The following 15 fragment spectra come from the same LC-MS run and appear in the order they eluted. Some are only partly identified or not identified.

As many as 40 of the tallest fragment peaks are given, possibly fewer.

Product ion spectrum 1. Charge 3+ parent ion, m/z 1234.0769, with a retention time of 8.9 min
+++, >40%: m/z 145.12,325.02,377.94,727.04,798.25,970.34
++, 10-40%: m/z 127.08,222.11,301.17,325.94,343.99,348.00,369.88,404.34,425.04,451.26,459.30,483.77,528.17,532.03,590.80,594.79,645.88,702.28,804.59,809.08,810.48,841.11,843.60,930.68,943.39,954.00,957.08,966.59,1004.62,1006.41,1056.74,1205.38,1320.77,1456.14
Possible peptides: unknown

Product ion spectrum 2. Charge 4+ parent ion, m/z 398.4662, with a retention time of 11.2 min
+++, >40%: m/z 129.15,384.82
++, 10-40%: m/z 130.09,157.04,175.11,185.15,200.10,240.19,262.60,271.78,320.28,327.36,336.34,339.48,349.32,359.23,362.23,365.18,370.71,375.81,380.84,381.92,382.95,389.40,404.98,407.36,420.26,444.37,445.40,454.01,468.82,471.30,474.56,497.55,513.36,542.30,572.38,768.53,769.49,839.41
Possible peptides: no peptide assigned

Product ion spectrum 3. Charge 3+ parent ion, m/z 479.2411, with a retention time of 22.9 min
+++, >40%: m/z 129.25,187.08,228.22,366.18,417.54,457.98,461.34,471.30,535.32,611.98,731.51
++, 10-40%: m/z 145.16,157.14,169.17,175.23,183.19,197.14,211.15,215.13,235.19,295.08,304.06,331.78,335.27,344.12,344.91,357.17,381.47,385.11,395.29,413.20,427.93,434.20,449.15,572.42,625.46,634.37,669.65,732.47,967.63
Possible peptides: not identified

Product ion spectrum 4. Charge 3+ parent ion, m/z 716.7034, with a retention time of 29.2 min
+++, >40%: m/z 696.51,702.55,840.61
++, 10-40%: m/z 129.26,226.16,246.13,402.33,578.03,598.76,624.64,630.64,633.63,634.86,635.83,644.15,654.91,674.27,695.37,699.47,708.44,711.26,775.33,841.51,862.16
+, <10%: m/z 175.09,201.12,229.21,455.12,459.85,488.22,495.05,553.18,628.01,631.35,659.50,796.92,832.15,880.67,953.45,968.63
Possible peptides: unidentified

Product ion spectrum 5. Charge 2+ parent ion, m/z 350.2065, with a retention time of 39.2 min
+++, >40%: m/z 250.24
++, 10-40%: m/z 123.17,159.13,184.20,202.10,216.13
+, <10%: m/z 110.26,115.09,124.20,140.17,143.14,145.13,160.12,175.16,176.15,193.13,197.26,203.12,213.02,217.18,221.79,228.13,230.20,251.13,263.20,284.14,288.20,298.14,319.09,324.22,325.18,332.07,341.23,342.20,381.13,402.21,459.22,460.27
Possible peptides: no peptide assigned

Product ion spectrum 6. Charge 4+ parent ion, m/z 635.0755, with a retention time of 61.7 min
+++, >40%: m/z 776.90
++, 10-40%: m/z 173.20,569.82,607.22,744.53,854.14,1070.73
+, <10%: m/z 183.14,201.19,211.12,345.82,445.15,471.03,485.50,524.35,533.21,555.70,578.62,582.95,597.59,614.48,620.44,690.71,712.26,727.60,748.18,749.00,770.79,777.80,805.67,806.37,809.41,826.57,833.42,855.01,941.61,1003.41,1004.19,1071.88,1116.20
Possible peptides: no reliable match

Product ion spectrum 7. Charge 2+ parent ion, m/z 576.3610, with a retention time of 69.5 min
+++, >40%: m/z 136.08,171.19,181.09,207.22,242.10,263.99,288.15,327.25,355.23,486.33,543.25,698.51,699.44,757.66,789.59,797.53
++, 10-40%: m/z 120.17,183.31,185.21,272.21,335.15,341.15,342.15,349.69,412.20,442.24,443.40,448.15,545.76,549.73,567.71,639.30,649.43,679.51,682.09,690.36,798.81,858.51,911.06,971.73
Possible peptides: {"LGAIVPDVIVR": "85%"}
Modified residues: none
Intensity explained: 33%
Bond coverage: 5 of 10
Organism: Methylorubrum extorquens
Fragment matches: 171.19 [b2+], 242.10 [b3+], 327.25 [a4+], 349.69 [y6++], 355.23 [b4+], 486.33 [y4+], 567.71 [parent-H2O++], 698.51 [y6+], 699.44 [y6+ M+1], 797.53 [y7+]

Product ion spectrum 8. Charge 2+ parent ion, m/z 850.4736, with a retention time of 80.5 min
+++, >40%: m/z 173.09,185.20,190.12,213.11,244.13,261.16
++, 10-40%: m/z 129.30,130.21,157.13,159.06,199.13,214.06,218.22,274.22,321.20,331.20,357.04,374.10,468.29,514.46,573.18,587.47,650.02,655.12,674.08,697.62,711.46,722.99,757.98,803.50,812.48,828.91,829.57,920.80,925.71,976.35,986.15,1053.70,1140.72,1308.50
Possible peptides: not identified

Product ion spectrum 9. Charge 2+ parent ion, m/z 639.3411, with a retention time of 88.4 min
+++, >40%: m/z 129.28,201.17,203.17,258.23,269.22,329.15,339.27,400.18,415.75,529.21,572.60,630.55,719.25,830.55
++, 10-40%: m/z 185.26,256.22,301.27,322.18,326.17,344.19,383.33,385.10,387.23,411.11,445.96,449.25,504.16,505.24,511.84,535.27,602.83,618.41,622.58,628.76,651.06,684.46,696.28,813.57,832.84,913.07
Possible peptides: {"GAEAVTFTGQLAL": "85%"}
Modified residues: none
Intensity explained: 22%
Bond coverage: 5 of 12
Organism: Methylorubrum extorquens
Fragment matches: 129.28 [b2+], 185.26 [y2-H2O+], 203.17 [y2+], 258.23 [b3+], 329.15 [b4+], 529.21 [b6+], 630.55 [parent-H2O++]

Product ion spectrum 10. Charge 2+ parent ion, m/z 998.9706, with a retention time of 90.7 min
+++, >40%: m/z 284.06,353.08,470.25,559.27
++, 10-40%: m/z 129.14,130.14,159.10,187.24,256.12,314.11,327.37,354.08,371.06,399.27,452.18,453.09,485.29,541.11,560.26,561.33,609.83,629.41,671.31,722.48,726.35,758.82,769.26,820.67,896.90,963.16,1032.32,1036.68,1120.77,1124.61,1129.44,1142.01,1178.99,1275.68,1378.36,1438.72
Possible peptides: {"KDDQALTETWSYPWSVA": "60%"}
Fragment matches: 159.10 [immonium W], 470.25 [b4-NH3+], 559.27 [y5+], 560.26 [y5+ M+1], 671.31 [b6+], 722.48 [y6+], 1275.68 [b11+], 1438.72 [b12+]

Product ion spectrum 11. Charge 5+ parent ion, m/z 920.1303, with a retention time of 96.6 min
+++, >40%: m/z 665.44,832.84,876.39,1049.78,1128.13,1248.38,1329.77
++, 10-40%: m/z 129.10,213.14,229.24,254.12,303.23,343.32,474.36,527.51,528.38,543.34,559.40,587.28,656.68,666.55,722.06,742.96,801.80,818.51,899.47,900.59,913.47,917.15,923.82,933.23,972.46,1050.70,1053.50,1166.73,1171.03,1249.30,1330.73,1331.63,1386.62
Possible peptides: unassigned

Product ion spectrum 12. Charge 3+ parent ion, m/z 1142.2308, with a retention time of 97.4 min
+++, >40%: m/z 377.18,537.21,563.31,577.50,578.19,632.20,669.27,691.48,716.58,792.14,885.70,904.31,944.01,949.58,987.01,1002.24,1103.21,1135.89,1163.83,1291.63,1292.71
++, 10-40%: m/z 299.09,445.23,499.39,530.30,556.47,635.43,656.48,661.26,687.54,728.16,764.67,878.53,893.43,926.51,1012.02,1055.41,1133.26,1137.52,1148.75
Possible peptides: {"TIKDNPQEVFLIEGYTDAVGSDIDNLSLSDR": "30%"}
Fragment matches: 377.18 [y3+], 577.50 [y5+], 669.27 [b6+], 764.67 [b13++], 926.51 [b8+], 949.58 [y18++], 1291.63 [y12+], 1292.71 [y12+ M+1]

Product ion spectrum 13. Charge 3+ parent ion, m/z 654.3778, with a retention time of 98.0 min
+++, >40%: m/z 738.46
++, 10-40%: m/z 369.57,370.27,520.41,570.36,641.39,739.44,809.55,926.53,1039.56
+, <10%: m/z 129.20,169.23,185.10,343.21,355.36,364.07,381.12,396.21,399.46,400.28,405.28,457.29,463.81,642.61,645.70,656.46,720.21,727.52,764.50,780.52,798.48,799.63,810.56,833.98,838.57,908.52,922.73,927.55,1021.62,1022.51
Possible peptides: none found

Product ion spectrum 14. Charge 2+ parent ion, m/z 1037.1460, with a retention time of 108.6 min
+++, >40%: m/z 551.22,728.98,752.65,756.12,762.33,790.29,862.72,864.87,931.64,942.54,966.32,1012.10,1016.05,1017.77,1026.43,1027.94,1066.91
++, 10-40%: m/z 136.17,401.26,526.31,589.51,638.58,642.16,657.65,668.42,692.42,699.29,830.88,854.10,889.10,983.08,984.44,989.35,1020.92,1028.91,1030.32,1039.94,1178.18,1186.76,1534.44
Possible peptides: not identified

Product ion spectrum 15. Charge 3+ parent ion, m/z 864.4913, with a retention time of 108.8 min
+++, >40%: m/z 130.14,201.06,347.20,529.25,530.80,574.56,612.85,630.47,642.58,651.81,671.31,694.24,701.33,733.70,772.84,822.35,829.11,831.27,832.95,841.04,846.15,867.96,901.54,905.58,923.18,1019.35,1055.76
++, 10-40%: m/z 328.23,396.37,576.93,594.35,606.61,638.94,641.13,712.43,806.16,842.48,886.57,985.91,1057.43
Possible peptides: unknown

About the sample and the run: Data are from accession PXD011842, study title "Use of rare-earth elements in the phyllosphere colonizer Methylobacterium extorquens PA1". Source species: Methylorubrum extorquens PA1. Sample details: strain: PA1; material: bacterial cells. enzyme=trypsin. The instrument in this experiment was Orbitrap Fusion; ions were fragmented by HCD. Fragment m/z values are accurate only to about 0.5.